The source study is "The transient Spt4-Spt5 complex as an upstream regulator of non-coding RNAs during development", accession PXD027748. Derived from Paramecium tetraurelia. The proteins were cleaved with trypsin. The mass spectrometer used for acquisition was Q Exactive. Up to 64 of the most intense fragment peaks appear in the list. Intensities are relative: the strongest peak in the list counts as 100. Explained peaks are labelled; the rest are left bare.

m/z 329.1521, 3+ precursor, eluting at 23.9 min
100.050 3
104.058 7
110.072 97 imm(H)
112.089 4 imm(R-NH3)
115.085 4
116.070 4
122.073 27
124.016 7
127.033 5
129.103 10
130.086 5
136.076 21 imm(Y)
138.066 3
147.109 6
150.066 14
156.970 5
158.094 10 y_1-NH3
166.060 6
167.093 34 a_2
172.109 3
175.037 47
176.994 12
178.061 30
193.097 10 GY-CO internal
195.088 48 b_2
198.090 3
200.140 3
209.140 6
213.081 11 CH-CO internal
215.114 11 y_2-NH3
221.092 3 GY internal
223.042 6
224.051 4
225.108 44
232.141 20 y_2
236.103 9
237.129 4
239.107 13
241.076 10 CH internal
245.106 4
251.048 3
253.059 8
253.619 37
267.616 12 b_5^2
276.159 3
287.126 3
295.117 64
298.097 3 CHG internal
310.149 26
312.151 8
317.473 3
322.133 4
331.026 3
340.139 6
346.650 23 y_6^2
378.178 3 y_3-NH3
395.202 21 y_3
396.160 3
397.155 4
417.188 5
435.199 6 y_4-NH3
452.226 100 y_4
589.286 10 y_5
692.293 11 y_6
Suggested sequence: GHVCHGYGR (99%)
PTMs: none
Chemical formula: C41H60N16O11S
Calculated mass: 984.4348 Da
Matched intensity: 50%
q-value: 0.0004
Precursor neutral mass: 984.434 Da